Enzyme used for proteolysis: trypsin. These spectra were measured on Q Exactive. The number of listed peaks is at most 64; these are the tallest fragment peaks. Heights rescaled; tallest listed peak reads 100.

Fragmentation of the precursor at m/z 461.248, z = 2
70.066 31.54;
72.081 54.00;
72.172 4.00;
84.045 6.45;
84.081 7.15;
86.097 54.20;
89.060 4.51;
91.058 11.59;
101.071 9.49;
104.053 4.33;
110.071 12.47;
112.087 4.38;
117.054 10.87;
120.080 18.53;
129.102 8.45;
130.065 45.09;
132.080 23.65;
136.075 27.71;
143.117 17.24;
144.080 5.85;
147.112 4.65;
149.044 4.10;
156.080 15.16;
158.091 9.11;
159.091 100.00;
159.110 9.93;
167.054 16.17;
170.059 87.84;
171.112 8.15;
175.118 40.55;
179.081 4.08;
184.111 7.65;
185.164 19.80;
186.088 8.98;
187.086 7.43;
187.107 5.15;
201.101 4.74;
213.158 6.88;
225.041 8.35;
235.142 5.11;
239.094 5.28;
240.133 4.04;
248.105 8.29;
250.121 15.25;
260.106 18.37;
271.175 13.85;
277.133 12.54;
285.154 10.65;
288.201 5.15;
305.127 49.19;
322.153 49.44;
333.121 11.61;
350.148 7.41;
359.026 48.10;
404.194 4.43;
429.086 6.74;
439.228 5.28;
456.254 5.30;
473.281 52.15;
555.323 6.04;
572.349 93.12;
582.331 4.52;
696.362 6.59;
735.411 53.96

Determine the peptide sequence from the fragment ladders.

Neutral precursor mass: 920.481 Da, from m/z 461.248 at charge 2+.

Reading from the C-terminal end, the y series starts at water plus a proton (19.018):
y1 175.118: +156.100 = R
y2 288.201: +113.083 = L/I
y4 473.281: +185.080 = maybe A + N, or G + Q; order not shown
y5 572.349: +99.068 = V
y6 735.411: +163.062 = Y
From the end of the y ladder to the whole peptide (MH+): 186.08 = W

What the steps support is WYV[185.080]LR; they leave the rest open. Any L could be I.

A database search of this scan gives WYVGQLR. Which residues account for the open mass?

The gap of 185.080 is GQ, calculated 185.080.
Total: 920.487 Da calculated, 920.481 Da from the precursor.

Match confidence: confident, 99%
Assignments: Imm-V = 72.08, Imm-Q-NH3 = 84.05, Imm-L/I = 86.10, Imm-Q = 101.07, Imm-R-NH3 = 112.09, Imm-Y = 136.08, y1-NH3 = 158.09, Imm-W = 159.09, y1 = 175.12, GQ internal = 186.09, y2-NH3 = 271.18, VGQ internal = 285.15, y2 = 288.20, a2 = 322.15, b2 = 350.15, y4-NH3 = 456.25, y4 = 473.28, y5-NH3 = 555.32, y5 = 572.35, y6 = 735.41